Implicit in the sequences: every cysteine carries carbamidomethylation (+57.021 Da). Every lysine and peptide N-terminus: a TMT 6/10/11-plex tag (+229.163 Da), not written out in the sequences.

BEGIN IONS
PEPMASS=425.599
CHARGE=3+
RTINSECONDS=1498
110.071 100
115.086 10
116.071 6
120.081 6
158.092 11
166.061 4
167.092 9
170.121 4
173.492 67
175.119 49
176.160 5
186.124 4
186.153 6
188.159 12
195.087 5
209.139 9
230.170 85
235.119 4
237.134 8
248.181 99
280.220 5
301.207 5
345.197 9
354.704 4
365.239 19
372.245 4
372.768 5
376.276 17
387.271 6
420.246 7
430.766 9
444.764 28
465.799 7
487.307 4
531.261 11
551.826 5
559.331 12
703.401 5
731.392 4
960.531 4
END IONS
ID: DKGEIVR
Confidence: 80%
Next best: another sequence or form (20%)
Neutral mass: 1273.775 Da
Fragment assignments:
m/z 158.092: y1-17
m/z 175.119: y1
m/z 230.170: intact tag
m/z 345.197: b1
m/z 387.271: y3
m/z 444.764: b4^2+
m/z 465.799: y6^2+

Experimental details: The sample was taken from Sus scrofa domesticus. Sample conditions: strain: Large White; material: myocardial tissue. Protein cleavage by trypsin. The mass spectrometer used was Orbitrap Fusion, with HCD as the fragmentation method.